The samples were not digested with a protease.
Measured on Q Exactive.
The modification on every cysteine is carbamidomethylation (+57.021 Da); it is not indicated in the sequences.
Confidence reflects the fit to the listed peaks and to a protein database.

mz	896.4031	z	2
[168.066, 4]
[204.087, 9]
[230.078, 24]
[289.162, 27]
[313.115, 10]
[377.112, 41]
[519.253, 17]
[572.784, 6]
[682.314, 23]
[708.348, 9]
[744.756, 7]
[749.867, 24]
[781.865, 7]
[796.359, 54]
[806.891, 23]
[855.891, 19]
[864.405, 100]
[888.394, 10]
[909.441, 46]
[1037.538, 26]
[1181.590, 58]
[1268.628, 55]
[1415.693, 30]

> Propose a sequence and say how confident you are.
1. DNM(+15.99)FSGSKINYTENR: 99%

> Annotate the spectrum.
289.162: y(2), 519.253: y(4), 682.314: y(5), 796.359: y(6), 909.441: y(7), 1037.538: y(8), 1181.590: y(10), 1268.628: y(11), 1415.693: y(12), 708.348: y(12)(2+), 781.865: y(13)(2+), 230.078: b(2), 377.112: b(3), 749.867: y(13)-CH4SO(2+), 313.115: b(3)-CH4SO, 864.405: p-CH4SO(2+)

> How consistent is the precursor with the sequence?
Taking 896.4020 as the calculated m/z, the error equals +1.3 ppm.

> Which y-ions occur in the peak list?
y2, y4, y5, y6, y7, y8, y10, y11, y12 and y13.